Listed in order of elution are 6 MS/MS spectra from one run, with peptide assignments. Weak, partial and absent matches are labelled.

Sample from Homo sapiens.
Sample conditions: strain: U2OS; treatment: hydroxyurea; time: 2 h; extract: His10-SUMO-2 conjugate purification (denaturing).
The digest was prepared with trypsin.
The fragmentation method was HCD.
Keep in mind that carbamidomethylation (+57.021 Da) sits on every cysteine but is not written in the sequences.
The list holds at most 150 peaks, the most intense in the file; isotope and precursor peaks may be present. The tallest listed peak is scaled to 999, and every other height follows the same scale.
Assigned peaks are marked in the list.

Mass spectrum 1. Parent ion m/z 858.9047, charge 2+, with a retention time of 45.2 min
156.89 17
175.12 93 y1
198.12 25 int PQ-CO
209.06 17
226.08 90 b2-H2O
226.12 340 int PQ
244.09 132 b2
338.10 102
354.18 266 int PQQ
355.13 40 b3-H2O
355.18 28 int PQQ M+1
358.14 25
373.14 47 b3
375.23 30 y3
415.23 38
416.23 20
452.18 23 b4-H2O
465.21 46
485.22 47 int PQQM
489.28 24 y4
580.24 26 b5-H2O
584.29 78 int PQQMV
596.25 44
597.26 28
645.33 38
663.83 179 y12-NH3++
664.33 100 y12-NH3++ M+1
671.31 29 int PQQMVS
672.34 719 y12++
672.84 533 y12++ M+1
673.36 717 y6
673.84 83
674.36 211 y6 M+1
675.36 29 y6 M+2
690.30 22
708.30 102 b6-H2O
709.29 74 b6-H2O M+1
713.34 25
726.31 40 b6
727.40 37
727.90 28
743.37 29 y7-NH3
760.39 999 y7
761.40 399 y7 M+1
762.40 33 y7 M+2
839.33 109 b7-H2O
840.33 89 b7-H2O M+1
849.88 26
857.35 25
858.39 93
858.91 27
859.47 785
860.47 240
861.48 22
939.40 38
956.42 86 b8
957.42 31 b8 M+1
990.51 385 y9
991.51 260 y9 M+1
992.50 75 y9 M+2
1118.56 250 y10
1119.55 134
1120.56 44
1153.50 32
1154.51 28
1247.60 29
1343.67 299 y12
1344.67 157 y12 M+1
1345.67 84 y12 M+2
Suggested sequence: ENEPQQMVSPSNSLR isolated at M+1
Est. probability: 0.90

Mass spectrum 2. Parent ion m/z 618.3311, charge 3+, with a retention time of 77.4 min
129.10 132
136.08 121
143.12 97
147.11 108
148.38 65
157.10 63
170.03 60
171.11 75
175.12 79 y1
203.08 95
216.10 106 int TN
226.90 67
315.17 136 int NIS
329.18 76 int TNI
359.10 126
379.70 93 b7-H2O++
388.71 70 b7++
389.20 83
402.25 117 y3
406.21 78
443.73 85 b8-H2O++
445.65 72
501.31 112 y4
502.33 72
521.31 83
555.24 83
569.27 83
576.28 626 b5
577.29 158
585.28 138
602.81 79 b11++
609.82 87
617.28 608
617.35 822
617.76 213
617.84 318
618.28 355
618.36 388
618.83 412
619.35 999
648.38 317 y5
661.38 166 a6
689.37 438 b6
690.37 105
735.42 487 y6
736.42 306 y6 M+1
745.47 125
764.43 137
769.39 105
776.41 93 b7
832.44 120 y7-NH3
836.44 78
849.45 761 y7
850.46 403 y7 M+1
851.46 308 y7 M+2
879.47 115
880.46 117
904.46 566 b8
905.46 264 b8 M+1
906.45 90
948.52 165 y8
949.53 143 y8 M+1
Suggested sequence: RFGTNISQVNSFVNLR isolated at M+1
Est. probability: 0.90

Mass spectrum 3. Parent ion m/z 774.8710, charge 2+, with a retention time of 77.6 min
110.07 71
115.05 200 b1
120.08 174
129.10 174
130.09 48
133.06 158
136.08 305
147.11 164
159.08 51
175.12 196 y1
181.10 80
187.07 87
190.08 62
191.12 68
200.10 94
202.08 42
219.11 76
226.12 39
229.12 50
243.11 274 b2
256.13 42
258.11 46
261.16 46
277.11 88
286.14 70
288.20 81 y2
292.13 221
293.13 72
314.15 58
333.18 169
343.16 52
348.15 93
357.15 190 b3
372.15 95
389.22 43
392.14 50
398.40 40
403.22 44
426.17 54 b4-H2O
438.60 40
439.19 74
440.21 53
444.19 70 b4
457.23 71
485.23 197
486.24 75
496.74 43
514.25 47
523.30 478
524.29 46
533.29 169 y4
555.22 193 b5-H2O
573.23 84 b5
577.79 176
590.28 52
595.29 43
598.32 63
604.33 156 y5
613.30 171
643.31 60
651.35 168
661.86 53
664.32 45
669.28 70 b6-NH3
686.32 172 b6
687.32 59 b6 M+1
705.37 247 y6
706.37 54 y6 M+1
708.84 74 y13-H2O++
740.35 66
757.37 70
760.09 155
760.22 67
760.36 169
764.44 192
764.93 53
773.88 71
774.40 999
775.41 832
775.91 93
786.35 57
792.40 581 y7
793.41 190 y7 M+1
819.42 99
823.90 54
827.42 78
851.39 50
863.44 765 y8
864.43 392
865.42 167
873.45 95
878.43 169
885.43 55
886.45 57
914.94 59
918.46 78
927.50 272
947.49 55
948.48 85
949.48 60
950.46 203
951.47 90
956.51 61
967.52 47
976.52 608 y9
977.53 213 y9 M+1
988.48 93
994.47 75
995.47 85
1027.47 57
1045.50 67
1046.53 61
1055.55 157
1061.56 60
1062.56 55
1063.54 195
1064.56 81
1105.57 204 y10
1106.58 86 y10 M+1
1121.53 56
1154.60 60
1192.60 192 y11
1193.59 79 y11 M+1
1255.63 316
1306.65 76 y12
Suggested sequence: [Carbamyl]-AQNSELASTANMLR
Est. probability: 0.90

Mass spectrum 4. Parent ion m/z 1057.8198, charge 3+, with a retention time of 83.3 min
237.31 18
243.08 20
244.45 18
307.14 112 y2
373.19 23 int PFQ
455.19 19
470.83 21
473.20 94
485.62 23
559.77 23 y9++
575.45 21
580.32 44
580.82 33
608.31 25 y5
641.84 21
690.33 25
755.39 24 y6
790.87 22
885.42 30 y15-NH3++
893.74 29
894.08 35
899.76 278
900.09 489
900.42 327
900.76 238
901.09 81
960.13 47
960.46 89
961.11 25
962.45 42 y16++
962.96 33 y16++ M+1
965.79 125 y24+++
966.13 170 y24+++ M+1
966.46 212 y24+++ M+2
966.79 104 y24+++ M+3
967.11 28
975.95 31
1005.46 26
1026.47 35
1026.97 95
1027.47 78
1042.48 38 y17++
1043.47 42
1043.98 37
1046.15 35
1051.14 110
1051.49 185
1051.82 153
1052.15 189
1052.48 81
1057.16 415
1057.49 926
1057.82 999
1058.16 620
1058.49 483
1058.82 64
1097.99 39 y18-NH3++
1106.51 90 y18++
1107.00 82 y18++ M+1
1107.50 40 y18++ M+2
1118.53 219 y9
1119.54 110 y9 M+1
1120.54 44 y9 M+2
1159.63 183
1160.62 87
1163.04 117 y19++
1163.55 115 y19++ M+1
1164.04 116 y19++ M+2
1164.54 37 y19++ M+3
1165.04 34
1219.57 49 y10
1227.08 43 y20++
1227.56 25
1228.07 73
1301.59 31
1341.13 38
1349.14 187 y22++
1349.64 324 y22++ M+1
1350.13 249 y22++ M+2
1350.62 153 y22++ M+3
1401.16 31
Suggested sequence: Q[Deamidated]FPTPFQLQCHIESTHTPHEFSTICK
Est. probability: 0.55
Alternatives: QFPTPFQLQCHIESTHTPHEFSTICK isolated at M+1, probability 0.35
The 1 Da shift has two readings: isotope or deamidation.

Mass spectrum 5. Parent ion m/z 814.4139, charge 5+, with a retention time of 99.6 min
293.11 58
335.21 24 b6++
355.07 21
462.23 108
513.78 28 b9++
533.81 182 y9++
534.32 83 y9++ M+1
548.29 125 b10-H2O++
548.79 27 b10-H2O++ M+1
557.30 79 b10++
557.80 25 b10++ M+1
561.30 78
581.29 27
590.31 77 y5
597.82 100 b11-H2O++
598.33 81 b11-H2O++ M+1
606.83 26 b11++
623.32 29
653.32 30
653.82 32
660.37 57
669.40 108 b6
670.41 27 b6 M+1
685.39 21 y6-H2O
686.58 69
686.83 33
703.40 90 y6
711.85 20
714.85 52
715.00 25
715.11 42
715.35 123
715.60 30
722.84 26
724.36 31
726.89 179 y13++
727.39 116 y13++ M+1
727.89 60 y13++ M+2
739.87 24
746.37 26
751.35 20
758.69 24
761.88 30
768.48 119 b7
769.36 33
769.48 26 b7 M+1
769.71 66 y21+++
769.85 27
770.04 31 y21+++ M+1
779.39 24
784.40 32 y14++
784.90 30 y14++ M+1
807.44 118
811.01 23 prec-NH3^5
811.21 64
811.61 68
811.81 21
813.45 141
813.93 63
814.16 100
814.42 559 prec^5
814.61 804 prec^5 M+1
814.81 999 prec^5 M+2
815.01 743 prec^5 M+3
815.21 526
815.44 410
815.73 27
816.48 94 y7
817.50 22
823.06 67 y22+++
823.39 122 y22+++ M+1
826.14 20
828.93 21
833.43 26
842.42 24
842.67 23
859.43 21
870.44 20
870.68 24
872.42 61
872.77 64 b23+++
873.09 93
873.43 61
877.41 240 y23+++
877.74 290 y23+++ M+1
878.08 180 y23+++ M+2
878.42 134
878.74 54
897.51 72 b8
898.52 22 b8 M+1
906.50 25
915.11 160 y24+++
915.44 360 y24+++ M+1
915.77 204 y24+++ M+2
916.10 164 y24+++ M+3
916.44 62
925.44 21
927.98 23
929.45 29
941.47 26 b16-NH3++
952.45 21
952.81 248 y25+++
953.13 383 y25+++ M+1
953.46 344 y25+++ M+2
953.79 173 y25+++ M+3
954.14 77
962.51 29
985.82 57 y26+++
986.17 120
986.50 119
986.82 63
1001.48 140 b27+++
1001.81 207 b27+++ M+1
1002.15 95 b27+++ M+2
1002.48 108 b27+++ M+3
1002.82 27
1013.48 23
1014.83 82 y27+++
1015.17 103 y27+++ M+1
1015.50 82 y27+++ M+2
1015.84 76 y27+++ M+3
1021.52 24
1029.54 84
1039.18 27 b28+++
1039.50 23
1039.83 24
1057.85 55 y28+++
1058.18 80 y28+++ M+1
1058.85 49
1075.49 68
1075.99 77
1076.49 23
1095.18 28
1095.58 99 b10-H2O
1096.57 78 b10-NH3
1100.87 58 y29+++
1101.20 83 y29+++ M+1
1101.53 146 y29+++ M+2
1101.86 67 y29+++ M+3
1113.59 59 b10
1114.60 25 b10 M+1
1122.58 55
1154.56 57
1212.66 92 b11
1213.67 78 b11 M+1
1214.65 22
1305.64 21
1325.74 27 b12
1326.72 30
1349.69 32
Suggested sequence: VRVINSVEESVLLYCHSSEGNKDPSSDLHLLLDQSK
Est. probability: 0.99

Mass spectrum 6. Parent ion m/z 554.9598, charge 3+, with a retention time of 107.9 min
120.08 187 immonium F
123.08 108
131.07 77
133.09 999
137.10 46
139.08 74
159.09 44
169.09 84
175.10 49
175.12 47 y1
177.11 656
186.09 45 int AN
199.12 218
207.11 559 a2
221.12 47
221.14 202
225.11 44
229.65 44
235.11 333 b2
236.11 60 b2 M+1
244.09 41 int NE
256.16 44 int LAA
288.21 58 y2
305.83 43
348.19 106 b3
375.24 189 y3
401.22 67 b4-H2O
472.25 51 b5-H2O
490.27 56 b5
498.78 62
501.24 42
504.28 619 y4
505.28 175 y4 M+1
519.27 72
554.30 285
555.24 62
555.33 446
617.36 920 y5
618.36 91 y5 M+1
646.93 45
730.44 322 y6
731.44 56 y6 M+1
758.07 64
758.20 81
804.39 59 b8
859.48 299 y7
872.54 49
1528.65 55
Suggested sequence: SFLAAANEEILESIR
Est. probability: 0.99